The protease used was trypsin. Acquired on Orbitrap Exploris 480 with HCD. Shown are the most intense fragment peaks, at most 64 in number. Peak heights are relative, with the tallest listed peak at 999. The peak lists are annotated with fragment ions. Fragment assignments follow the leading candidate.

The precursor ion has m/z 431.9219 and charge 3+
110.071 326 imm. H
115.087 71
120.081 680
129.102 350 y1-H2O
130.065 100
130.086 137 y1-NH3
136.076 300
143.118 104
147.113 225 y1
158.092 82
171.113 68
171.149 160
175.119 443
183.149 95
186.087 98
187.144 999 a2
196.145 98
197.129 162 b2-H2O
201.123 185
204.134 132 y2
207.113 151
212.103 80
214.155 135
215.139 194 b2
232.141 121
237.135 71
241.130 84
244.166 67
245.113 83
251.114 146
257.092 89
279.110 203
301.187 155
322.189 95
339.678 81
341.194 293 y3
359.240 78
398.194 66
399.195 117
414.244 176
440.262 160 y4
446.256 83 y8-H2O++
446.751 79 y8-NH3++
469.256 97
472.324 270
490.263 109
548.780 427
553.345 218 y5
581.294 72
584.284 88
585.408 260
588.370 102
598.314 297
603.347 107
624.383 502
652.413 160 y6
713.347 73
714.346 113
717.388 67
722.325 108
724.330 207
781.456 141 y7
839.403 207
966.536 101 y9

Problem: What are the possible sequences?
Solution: TILGQEVIVHGK - 0.99

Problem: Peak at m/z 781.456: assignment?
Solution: Peak at m/z 781.456, assigned y7: the last 7 residues (EVIVHGK), charge 1+.

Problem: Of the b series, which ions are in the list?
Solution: b2.